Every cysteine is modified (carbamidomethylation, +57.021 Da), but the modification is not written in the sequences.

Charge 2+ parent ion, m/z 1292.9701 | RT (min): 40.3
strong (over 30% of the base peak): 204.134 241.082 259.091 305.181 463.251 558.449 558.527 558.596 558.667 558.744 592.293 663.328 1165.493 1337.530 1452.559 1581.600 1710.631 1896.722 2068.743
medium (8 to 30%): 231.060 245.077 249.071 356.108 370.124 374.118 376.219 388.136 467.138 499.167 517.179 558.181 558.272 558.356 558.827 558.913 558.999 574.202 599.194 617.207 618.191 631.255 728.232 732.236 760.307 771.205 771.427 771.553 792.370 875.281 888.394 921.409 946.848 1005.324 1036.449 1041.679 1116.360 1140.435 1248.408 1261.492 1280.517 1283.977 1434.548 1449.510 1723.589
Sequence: EEEEGDGEEEDGDEDEEAESATGK (confidence 99%)
PTMs: none
Elemental formula: C98H145N25O57
Calculated mass: 2583.9216 Da
Intensity explained: 57%
Protein: Prothymosin alpha (PTMA, P06454)
Neutral mass: 2583.926 Da
Residues the ladder does not order: G7-E8, G23-K24
Ion assignments: 204.134: y2; 241.082: b2-H2O; 245.077: int ED; 259.091: b2; 305.181: y3; 356.108: int EED-H2O; 370.124: b3-H2O; 374.118: int EED; 376.219: y4; 388.136: b3; 463.251: y5; 499.167: b4-H2O; 517.179: b4; 574.202: b5; 592.293: y6; 663.328: y7; 728.232: b7-H2O; 792.370: y8; 875.281: b8; 921.409: y9; 1036.449: y10; 1165.493: y11; 1248.408: b11; 1280.517: y12; 1283.977: p-H2O^2; 1337.530: y13; 1434.548: y14-H2O; 1452.559: y14; 1581.600: y15; 1710.631: y16; 1896.722: y18; 2068.743: y20

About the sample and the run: Material from Homo sapiens was analysed. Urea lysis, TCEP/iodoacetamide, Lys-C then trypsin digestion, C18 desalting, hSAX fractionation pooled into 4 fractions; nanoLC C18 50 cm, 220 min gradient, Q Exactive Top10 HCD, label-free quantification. Experimental condition: strain: NB4; material: cells; medium: RPMI-1640; method: label-free nanoLC-MS/MS, Q Exactive, Top10 HCD. The experiment used HCD for fragmentation.